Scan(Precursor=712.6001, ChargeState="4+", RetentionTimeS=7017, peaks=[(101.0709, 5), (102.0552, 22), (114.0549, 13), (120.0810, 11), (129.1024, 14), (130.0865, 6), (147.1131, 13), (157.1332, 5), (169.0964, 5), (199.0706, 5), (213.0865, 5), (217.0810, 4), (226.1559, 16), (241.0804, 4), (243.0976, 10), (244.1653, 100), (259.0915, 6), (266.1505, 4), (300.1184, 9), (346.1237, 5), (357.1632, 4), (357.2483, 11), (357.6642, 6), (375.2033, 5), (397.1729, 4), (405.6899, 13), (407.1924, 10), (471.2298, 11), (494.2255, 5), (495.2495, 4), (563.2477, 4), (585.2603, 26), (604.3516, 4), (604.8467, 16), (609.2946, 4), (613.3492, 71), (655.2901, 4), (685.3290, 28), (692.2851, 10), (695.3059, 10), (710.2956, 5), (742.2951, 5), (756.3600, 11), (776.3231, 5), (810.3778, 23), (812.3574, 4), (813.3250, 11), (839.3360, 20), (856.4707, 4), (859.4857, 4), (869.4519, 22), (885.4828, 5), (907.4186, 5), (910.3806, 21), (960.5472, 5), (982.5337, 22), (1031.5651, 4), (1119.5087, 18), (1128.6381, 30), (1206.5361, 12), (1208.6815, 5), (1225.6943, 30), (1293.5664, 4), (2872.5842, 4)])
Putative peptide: (+42.01)-AEGERQPPPDSSEEAPPATQNFIIPK (confidence 99%)
Modifications: acetylation on the N-terminus; Elemental formula: C124H191N33O44; Bonds covered: 17 of 25; Protein's organism: Homo sapiens; Measured neutral mass: 2846.371 Da; Residues the ladder does not order: E4-R5, P9-D10, P17-A18, T19-I23
Assignments:
244.17 → y2
613.35 → y11++
1225.69 → y11
1128.64 → y10
585.26 → b5
810.38 → b7
102.06 → immonium E
1119.51 → b10
226.16 → y2-H2O
129.10 → y1-H2O
114.05 → b1
147.11 → y1
405.69 → b7++
1206.54 → b11
471.23 → internal GERQ
357.25 → y3
120.08 → immonium F
243.10 → b2
407.19 → internal PPPD
695.31 → b6-H2O
300.12 → b3
130.09 → y1-NH3
259.09 → internal EE
494.23 → b9-NH3++
776.32 → b14++
907.42 → b8
960.55 → y8
346.12 → internal SEE
375.20 → internal NFI
213.09 → internal PD
199.07 → internal SE-H2O
169.10 → internal AP
101.07 → immonium Q
609.29 → internal PPATQN
266.15 → internal APP
397.17 → b7-NH3++
217.08 → internal SE
604.35 → y11-H2O++
241.08 → internal EE-H2O
357.16 → b6++
1293.57 → b12

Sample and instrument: The specimen is from Homo sapiens. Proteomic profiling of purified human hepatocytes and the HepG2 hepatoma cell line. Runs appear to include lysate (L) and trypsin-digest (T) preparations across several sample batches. Experimental condition: method: Q Exactive, LC-MS/MS. Proteins were digested with trypsin. Fragmentation by HCD.